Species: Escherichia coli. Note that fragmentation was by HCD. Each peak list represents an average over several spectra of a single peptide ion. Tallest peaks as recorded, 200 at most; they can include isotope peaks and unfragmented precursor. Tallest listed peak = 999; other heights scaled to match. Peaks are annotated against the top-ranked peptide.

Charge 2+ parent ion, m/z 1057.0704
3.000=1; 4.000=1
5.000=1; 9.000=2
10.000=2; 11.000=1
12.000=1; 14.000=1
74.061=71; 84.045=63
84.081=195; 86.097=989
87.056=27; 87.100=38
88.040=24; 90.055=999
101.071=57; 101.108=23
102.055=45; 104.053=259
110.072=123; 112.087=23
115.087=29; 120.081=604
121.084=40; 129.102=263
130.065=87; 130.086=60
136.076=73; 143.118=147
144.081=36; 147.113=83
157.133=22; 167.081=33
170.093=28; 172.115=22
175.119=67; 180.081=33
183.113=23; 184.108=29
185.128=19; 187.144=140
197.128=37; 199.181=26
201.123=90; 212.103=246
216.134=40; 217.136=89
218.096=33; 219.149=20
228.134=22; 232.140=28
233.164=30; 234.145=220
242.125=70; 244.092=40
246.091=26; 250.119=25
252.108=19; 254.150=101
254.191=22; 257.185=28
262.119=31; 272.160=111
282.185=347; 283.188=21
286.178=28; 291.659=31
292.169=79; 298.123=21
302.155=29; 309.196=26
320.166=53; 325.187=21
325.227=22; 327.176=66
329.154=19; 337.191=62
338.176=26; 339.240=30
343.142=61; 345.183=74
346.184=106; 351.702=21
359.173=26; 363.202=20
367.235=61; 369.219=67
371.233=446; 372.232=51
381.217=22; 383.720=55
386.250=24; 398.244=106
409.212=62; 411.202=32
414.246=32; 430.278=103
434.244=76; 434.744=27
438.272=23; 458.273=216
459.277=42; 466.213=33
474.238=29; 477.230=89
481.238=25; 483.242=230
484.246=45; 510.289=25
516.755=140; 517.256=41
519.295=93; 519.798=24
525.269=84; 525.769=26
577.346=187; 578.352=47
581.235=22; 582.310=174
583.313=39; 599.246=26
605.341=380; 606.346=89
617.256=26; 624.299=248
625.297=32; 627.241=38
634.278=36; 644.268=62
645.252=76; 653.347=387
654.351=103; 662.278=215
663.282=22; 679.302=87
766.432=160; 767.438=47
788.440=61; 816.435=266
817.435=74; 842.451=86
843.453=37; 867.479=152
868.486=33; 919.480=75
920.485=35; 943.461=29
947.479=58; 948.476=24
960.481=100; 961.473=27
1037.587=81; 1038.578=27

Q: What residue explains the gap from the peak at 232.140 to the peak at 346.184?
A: Subtraction gives 114.044, which matches the residue mass of asparagine (N) (114.043).

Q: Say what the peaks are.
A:
74.061,immonium T
86.097,immonium L/I
87.056,immonium N
87.100,immonium L/I isotope
104.053,immonium M
110.072,immonium H
112.087,immonium R-NH3
120.081,immonium F
121.084,immonium F isotope
175.119,y1+
232.140,y2+
254.150,int GLT-H2O
272.160,int GLT
286.178,int TIA
327.176,b3-H2O+
329.154,y3-NH3+
346.184,y3+
359.173,int FPN
430.278,a4+
458.273,b4+
459.277,b4+ isotope
466.213,y4-NH3+
483.242,y4+
484.246,y4+ isotope
510.289,y10-H2O++
519.295,y10++
519.798,y10++ isotope
577.346,a5+
578.352,a5+ isotope
582.310,y5+
583.313,y5+ isotope
605.341,b5+
606.346,b5+ isotope
653.347,y6+
654.351,y6+ isotope
766.432,y7+
767.438,y7+ isotope
788.440,a7+
816.435,b7+
817.435,b7+ isotope
867.479,y8+
868.486,y8+ isotope
1037.587,y10+
1038.578,y10+ isotope

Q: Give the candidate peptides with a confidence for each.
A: RSTIFPNM[Oxidation]IGLTIAVHNGR - confident